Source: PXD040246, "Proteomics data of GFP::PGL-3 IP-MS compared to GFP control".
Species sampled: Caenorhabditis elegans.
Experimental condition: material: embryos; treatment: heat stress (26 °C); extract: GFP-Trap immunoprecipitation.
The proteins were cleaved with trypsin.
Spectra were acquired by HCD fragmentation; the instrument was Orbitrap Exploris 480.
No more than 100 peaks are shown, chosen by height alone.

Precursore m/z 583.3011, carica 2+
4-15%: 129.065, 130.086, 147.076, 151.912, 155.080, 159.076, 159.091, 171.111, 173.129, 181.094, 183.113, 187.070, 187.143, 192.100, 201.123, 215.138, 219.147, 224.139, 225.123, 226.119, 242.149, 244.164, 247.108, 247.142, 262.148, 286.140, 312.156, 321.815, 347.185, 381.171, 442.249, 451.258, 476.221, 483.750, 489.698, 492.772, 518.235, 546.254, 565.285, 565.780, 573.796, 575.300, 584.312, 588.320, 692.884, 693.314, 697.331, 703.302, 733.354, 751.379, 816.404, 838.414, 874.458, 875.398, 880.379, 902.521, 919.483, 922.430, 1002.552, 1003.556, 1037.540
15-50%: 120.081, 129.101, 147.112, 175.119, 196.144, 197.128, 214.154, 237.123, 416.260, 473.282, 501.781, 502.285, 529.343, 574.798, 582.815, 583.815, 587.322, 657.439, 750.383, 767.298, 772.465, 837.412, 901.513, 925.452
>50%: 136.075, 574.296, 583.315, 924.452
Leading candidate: QLSSYNGQLR 99%
PTMs: none
Chemical formula: C49H80N16O17
Mass error: -0.9 ppm
Share of listed intensity explained: 44%
Bonds covered: 8 of 9
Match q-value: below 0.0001
Source protein: RNA-directed RNA polymerase (rrf-1, G5ECM1)
Stretches of unproven order: Q8-L9
Peak assignments:
924.452: y8
574.296: precursor-H2O(2+)
136.075: immonium Y
214.154: a2
574.798: precursor-H2O(2+)+i
416.260: y3
925.452: y8+i
587.322: y5
837.412: y7
750.383: y6
175.119: y1
473.282: y4
224.139: b2-H2O
242.149: b2
225.123: b2-NH3
838.414: y7+i
312.156: b3-NH3
693.314: b6
201.123: int LS
751.379: y6+i
588.320: y5+i
183.113: int LS-H2O
173.129: int LS-CO
1037.540: y9
575.300: precursor-H2O(2+)+2i
733.354: y6-NH3